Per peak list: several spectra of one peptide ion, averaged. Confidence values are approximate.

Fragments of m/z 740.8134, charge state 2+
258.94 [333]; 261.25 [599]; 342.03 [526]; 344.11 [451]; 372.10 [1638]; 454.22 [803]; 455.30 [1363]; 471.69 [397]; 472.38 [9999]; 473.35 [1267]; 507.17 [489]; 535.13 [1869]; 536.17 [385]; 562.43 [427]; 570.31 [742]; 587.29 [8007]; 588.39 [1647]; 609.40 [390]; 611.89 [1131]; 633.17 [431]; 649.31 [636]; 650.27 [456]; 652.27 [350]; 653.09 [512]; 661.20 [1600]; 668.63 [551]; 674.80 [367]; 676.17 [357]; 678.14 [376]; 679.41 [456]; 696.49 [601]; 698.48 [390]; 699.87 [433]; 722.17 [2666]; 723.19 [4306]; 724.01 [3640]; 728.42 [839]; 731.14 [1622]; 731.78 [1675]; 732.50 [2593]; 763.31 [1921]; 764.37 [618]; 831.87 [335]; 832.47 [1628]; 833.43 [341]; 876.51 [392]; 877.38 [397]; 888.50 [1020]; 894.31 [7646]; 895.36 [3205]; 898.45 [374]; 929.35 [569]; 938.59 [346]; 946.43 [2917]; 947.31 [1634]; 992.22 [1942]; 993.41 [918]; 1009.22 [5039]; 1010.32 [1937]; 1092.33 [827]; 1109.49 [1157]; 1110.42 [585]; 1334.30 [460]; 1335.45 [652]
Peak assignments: b2 (258.94); y2 (261.25); a3 (344.11); b3 (372.10); y4-H2O (454.22); y4-NH3 (455.30); y4 (472.38); y4 isotope (473.35); a4 (507.17); b4 (535.13); b4 isotope (536.17); y5-NH3 (570.31); y5 (587.29); y5 isotope (588.39); y10 2+ (611.89); b5 (649.31); precursor-H2O 2+ (731.78); b6 (763.31); b6 isotope (764.37); y7 (832.47); y7 isotope (833.43); b7-H2O (876.51); b7-NH3 (877.38); b7 (894.31); b7 isotope (895.36); y8-NH3 (929.35); y8 (946.43); y8 isotope (947.31); b8-NH3 (992.22); b8-NH3 isotope (993.41); b8 (1009.22); b8 isotope (1010.32); y9-NH3 (1092.33); y9 (1109.49); y9 isotope (1110.42)
Matches: {"Q(-17.03)M(+15.99)IYNNMDPNNK": "99%"}
Formula: C61H93N17O22S2
Share of listed intensity explained: 71%
Bond coverage: 8 of 11
Residues whose order the peaks leave open: Q1-M2, P9-N10, N11-K12

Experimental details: This sample is of Plasmodium falciparum origin. Fragmentation = CID. Fragment masses are of low resolution, good to about 0.5 m/z.